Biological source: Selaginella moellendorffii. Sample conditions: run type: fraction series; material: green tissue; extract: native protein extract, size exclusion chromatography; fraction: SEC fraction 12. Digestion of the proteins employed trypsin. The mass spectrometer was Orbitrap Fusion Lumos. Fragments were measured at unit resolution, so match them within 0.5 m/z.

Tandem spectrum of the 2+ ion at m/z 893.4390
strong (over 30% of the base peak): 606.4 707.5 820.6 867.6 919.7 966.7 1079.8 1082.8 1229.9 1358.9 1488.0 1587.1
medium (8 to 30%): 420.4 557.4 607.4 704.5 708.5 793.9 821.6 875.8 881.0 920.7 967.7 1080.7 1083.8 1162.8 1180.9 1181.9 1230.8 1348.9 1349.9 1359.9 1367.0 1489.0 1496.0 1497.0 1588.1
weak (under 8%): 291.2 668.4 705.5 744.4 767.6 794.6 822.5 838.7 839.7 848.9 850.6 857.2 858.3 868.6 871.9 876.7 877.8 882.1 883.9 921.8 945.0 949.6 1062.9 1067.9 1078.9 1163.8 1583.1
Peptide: AQVEEFYVITWESGK
Certainty: 99%
Modified residues: none | Matched intensity: 86% | Backbone bonds with an ion: 12 of 14 | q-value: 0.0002
Fragment ions:
y3	291.2
y4	420.4
b5	557.4
y5	606.4
y5 iso1	607.4
b6	704.5
b6 iso1	705.5
y6	707.5
y6 iso1	708.5
y7	820.6
y7 iso1	821.6
b7-17	850.6
b7	867.6
b7 iso1	868.6
y8	919.7
y8 iso1	920.7
b8-17	949.6
b8	966.7
b8 iso1	967.7
b9	1079.8
b9 iso1	1080.7
y9	1082.8
y9 iso1	1083.8
b10-18	1162.8
b10	1180.9
b10 iso1	1181.9
y10	1229.9
y10 iso1	1230.8
b11-18	1348.9
y11	1358.9
y11 iso1	1359.9
b11	1367.0
y12	1488.0
y12 iso1	1489.0
b12	1496.0
b12 iso1	1497.0
b13	1583.1
y13	1587.1
y13 iso1	1588.1